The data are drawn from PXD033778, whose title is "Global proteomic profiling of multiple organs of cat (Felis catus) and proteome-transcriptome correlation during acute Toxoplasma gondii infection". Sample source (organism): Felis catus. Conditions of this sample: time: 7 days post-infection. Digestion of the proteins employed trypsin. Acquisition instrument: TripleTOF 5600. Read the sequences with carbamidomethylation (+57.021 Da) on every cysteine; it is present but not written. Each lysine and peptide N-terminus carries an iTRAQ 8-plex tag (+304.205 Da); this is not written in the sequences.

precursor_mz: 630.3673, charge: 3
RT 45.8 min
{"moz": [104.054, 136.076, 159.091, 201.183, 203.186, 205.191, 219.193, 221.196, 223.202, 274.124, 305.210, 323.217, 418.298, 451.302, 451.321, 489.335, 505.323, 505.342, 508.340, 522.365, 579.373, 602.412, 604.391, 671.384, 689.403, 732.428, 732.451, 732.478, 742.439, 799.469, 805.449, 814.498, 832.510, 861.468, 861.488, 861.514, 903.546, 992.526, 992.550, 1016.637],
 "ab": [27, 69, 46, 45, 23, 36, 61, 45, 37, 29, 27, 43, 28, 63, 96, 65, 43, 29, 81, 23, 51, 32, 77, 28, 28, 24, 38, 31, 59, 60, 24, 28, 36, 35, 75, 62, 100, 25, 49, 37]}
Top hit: LALETALMYGAK 99%
Mods: only the fixed ones
Monoisotopic mass: 1888.0953 Da
Explained intensity: 38%
Bonds covered: 10 of 11
Source protein: Transglutaminase-like domain-containing protein (F13A1, A0ABI7ZQ87)
Location: 493-504
Residues the ladder does not order: E4-T5
Peak labels:
451.321 y1
522.365 y2
579.373 y3
742.439 y4
418.298 b1
489.335 b2
602.412 b3
832.510 b5
903.546 b6
1016.637 b7
505.323 y2-NH3
814.498 b5-H2O
104.054 immonium M
136.076 immonium Y